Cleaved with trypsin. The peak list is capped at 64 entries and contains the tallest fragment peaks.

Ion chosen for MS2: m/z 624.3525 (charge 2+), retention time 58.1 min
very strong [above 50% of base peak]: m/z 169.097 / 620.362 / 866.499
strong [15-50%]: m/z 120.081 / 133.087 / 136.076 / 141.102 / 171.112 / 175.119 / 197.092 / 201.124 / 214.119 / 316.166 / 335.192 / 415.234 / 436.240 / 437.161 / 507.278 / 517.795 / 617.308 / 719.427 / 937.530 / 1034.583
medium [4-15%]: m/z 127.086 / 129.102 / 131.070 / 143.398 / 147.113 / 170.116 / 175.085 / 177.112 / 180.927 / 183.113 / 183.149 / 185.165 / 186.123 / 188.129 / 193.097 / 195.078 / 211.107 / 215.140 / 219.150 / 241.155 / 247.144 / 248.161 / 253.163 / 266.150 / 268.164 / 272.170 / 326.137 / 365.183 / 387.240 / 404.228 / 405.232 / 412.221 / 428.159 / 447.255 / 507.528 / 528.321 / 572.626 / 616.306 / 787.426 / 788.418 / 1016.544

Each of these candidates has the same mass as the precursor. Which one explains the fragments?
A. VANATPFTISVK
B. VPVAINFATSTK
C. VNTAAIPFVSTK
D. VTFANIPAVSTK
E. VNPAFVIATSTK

Candidate E: VNPAFVIATSTK. Number of matched b and y ions: 2 for A, 5 for B, 6 for C, 4 for D and 12 for E.

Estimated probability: 99%
What each peak is: {"y1": 147.113, "y2": 248.161, "y3": 335.192, "y4": 436.240, "y5": 507.278, "y6": 620.362, "y7": 719.427, "y8": 866.499, "y9": 937.530, "y10": 1034.583, "y10^2": 517.795, "b2": 214.119, "y1-H2O": 129.102, "b2-NH3": 197.092, "b4-NH3": 365.183, "a2": 186.123, "internal PAF": 316.166, "internal PAFV": 415.234, "internal PAFVI": 528.321, "imm F": 120.081}